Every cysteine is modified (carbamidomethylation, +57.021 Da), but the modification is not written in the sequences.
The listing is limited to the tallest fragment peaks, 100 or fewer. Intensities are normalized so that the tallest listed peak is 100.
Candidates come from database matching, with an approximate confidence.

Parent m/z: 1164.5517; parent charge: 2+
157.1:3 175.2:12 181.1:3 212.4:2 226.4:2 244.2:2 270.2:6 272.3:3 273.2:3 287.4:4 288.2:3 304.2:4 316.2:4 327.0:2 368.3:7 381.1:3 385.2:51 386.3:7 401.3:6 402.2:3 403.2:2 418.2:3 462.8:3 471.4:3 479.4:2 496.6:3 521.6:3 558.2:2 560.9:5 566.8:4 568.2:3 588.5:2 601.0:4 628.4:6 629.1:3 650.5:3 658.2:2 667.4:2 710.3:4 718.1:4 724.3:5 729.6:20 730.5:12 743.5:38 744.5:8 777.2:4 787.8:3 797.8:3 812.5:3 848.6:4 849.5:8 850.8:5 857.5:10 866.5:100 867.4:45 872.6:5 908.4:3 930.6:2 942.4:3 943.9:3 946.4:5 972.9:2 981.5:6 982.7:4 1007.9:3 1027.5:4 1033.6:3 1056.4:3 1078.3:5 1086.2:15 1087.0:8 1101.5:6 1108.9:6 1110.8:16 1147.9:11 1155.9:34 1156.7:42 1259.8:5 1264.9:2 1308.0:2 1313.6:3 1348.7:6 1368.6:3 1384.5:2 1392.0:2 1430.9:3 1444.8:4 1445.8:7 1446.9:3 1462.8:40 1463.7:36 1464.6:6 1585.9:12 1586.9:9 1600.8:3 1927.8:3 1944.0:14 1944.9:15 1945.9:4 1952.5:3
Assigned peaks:
* 175.2 = y1
* 270.2 = b2
* 304.2 = y2
* 368.3 = b3-NH3
* 385.2 = b3
* 386.3 = b3 isotope
* 401.3 = y3-NH3
* 418.2 = y3
* 471.4 = a4
* 628.4 = b5
* 629.1 = y10(2+)
* 729.6 = y6
* 730.5 = y6 isotope
* 743.5 = b6
* 744.5 = b6 isotope
* 848.6 = y7-H2O
* 857.5 = b7
* 866.5 = y7
* 867.4 = y7 isotope
* 981.5 = y8
* 982.7 = y8 isotope
* 1155.9 = p-H2O(2+)
* 1444.8 = b12-H2O
* 1445.8 = b12-NH3
* 1446.9 = b12-NH3 isotope
* 1462.8 = b12
* 1463.7 = b12 isotope
* 1585.9 = y13
* 1586.9 = y13 isotope
* 1944.0 = y16
* 1944.9 = y16 isotope
Potential peptides:
#1 RIN[+0.9840]NEDNSQFKDHPTLNER (0.98)
Elemental formula: C96H150N32O36 | Theoretical neutral mass: 2327.0890 Da | Error: -0.1 ppm | Neutral mass: 2327.089 Da | Order not fixed by the main ion series: R1-I2, N4-E5, S8-Q9, F10-K11, P14-L16

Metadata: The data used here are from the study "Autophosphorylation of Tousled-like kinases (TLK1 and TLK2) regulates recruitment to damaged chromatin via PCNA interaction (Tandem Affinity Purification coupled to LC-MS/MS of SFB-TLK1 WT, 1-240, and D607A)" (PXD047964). Taxon: Homo sapiens. Sample conditions: strain: HEK293T; material: cells; treatment: tandem affinity purification with SFB-TLK1 bait; extract: streptavidin and S-protein affinity purified complexes. Protein digestion was performed with trypsin. Recorded on Orbitrap Fusion Lumos. Expect fragment mass errors of up to 0.5 m/z.